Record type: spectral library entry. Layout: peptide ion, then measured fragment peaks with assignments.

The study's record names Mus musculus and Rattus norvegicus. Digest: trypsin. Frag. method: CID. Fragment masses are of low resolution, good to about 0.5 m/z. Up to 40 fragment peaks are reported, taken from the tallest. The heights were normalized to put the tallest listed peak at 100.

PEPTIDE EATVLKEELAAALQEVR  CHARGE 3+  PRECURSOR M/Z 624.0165
274.16 17 y2 or a3
355.29 8
393.72 8 y7^2+
403.30 31 y3
496.30 9 b5-18
498.31 8 b9-18^2+
513.52 9
514.37 9 b5
531.34 100 y4
533.78 41 b10-18^2+
542.87 22 b10^2+
555.68 8
560.28 8
564.46 9
569.33 52 b11-18^2+
571.37 11
578.32 57 b11^2+
585.54 8
588.99 8
595.52 10
596.66 13
642.51 16 b6
644.46 70 y5
670.45 36 b13^2+
708.84 12
709.52 11
713.50 14
715.52 61 y6
734.48 21 b14^2+
735.51 9
751.34 8
784.79 9
786.60 33 y7
799.05 33 b15^2+
826.69 10 y15-18^2+
848.61 23 b16^2+
995.70 8 b9-18
1013.67 8 b9
1084.74 8 b10
1226.76 10 b12
P(correct): 99%

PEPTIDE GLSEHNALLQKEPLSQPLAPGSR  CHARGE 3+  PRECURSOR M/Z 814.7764
416.28 30 y4
562.00 18 y11^2+
595.31 12
635.01 24
651.93 27 b12-18^2+
660.81 24 b12^2+
661.43 19
678.39 25
697.40 100 y7
698.41 32 y7 13C
709.45 18 b13^2+ or b7
710.34 20
745.68 14
746.64 12
752.23 16
760.46 12
766.14 24 b14^2+
774.90 20
777.54 25
782.28 44
786.78 14
788.28 25
822.37 18 b8
823.45 27
825.55 17 y8
867.76 13 y16^2+
873.43 22 b16^2+
874.10 26
903.21 15 y17^2+
912.49 37 y9
935.52 23 b9
936.45 12 b9 13C
960.23 29 y18^2+
970.54 13
1014.40 24 b19^2+
1063.61 35 b10
1064.66 15 b10 13C
1122.64 82 y11
1123.64 39 y11 13C
1251.68 14 y12
P(correct): 99%

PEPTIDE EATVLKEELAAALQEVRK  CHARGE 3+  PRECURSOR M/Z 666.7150
383.17 19 b4-18
386.86 17
402.34 25 y3
513.38 15 y4-18
531.29 49 y4
533.74 33 y14^3+ or b10-18^2+
569.39 19 b11-18^2+
571.42 15
594.27 20
600.12 46 y16^3+
613.79 13 b12^2+
617.41 18
623.78 38 y17^3+
625.63 14
630.54 16
631.27 14
636.28 17
639.54 23
640.44 16
641.37 26 y5-18
642.32 25
678.97 40 y12^2+
742.85 64 y13^2+
743.56 37
755.52 13 y6-17
768.79 13
772.46 46 y6
773.54 14 y6 13C
799.61 100 y14^2+
821.24 16
826.57 17 y7-17
835.36 14
843.53 40 y7
844.58 16 y7 13C
849.17 51 y15^2+
882.51 17 b8-18
899.40 28 y16^2+
900.24 28
914.61 20 y8
926.83 21
P(correct): 99%